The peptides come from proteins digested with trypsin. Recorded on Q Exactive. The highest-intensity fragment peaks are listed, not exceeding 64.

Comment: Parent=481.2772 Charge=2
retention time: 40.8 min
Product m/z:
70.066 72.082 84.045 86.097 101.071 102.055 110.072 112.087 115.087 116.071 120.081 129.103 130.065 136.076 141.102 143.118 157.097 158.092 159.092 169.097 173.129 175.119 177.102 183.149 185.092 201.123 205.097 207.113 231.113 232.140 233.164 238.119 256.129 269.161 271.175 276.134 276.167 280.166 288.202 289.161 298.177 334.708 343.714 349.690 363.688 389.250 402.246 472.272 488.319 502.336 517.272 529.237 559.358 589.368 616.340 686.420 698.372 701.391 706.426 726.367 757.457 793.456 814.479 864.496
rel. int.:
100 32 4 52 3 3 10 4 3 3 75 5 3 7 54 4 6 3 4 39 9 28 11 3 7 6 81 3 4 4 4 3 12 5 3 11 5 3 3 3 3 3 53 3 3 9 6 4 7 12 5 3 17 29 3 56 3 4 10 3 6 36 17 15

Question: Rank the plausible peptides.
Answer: FGAPSLITR
Match confidence: 0.99

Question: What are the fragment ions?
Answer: 175.119 = y(1), 276.167 = y(2), 389.250 = y(3), 502.336 = y(4), 589.368 = y(5), 686.420 = y(6), 343.714 = y(6)^2+, 757.457 = y(7), 814.479 = y(8), 205.097 = b(2), 276.134 = b(3), 158.092 = y(1)-17, 334.708 = y(6)-18^2+, 177.102 = a(2), 472.272 = precursor-18^2+, 141.102 = int. AP-28, 157.097 = int. PS-28, 169.097 = int. AP, 173.129 = int. SL-28, 185.092 = int. PS, 201.123 = int. SL, 238.119 = int. APS-18, 256.129 = int. APS, 280.166 = int. PSL-18, 298.177 = int. PSL, 70.066 = imm. P, 86.097 = imm. L/I, 112.087 = imm. R-17, 120.081 = imm. F
Likely interfering peptide: HRDLGFVVDLGGR [z=3] - 232.140 = y(2), 289.161 = y(3), 402.246 = y(4), 517.272 = y(5), 616.340 = y(6), 726.367 = b(6)